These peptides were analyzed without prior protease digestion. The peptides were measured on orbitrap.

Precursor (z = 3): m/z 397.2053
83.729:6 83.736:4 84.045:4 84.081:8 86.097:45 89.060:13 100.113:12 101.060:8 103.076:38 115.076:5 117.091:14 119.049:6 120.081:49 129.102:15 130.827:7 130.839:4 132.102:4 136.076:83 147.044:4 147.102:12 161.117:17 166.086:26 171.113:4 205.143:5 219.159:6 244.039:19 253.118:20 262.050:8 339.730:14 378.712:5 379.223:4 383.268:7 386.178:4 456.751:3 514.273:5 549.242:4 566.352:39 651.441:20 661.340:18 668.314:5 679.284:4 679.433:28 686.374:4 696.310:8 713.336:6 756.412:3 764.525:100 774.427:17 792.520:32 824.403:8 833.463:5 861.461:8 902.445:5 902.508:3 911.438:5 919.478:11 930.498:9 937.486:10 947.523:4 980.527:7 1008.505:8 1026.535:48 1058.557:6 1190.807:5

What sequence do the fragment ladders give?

The precursor has m/z 397.2053 and charge 3+, which gives a neutral mass of 1188.594 Da.

y series, C-terminal end first, starting from the mass of water plus a proton (19.018):
y1 166.086: +147.068 = F
y2 253.118: +87.032 = S
y(n) 1026.535: +773.417 = residues left unassigned
MH+ minus the last y ion: 163.07 = Y

Take a proton (1.007) as the start and read the b series from the N-terminus:
b(n) 549.242: +548.235 = residues left unassigned
b(n) 696.310: +147.068 = F
b(n) 824.403: +128.093 = K
b(n) 937.486: +113.083 = L/I
From the last b ion up to MH+ less water: 234.10 = maybe A + Y, or F + S, or H + P; order not shown

Joining the ladders at b 549.242 and y 1026.535: 385.17 = residues left unassigned

Putting the steps together: Y[385.17]FKLSF. This is not a full sequence. Mass does not tell L from I, so L stands for either.

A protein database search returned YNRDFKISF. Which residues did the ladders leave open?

385.17 Da is NRD, whose residues add up to 385.171.
The peptide's calculated mass is 1188.593 Da.

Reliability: firm
Assignments: immonium K-NH3 = 84.081, immonium L/I = 86.097, immonium F = 120.081, immonium Y = 136.076, y1 = 166.086, y2 = 253.118, int. NRD = 386.178, y7 2+ = 456.751, b4 = 549.242, a5 = 668.314, b5-NH3 = 679.284, b5 = 696.310, b6 = 824.403, b7-H2O = 919.478, b7 = 937.486, y8 = 1026.535